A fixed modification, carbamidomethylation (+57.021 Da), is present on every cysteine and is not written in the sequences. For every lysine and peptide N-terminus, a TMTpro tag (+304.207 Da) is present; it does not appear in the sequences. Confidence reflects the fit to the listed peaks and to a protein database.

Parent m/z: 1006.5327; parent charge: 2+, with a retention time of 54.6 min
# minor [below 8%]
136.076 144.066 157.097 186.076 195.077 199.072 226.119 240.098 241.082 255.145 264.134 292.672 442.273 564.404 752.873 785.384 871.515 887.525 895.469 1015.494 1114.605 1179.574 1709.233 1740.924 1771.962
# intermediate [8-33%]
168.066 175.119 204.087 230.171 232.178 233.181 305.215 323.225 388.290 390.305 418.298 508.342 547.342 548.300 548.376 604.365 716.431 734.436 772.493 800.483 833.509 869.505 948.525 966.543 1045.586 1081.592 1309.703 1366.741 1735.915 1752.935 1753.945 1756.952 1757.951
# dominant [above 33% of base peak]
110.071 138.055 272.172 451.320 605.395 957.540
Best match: LEGPVS(ph)PDVEPGK
Confidence in the match: very strong
Modified residues: phosphorylation on S6; Precursor mass error: -0.8 ppm; Matched intensity: 49%; Source protein: Histone-lysine N-methyltransferase 2D (KMT2D, O14686); Location: 1666-1678; Protein's organism: Homo sapiens; Precursor neutral mass: 2011.051 Da
Assigned peaks:
957.540 precursor-H3PO4^2
605.395 y3
451.320 y1
305.215 tag ion
869.505 b6-H3PO4
547.342 b2
948.525 y6
418.298 b1
604.365 b3
1309.703 b10-H3PO4
1045.586 y7
1081.592 b8-H3PO4
390.305 a1
800.483 b5
833.509 y5
734.436 y4
716.431 y4-H2O
508.342 y2
772.493 a5
1114.605 y8-H3PO4
1179.574 b8

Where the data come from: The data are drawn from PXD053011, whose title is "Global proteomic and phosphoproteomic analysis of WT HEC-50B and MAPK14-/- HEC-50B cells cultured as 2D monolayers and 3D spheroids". The biological source of the sample is Homo sapiens. Recorded for this sample: strain: HEC-50B; material: cells; time: 12 days culture; extract: phosphopeptides (Fe-NTA enrichment); mixed conditions: wild type and MAPK14 knockout, 2D monolayer and 3D spheroid; fraction: 3. Protein cleavage by trypsin. Instrument: Orbitrap Exploris 480 (fragmentation by HCD).